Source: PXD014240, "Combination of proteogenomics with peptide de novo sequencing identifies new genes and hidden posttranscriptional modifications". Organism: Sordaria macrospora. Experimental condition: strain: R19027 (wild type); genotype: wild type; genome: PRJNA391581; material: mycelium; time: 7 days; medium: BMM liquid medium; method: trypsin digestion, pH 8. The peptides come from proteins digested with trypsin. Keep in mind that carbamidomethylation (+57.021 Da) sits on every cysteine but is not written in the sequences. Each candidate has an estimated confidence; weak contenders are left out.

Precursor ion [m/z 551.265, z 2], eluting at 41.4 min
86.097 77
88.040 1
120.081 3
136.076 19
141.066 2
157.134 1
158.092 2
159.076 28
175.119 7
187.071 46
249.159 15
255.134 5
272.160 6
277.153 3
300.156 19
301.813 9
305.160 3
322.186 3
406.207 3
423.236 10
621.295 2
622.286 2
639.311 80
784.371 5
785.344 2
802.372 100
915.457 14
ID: DALYSETFR
Match probability: 99%
PTMs: none
Calculated mass: 1100.5138 Da
Matched intensity: 95%
Backbone bonds with an ion: 6 of 8
Protein's organism: Sordaria macrospora
Neutral mass: 1100.515 Da
Ions assigned:
86.097 Imm-L/I
88.040 a1
120.081 Imm-F
136.076 Imm-Y
158.092 y1-NH3
159.076 a2
175.119 y1
187.071 b2
249.159 int. LY-CO
272.160 a3
277.153 int. LY
300.156 b3
305.160 y2-NH3
322.186 y2
406.207 y3-NH3
423.236 y3
621.295 y5-H2O
622.286 y5-NH3
639.311 y5
785.344 y6-NH3
802.372 y6
915.457 y7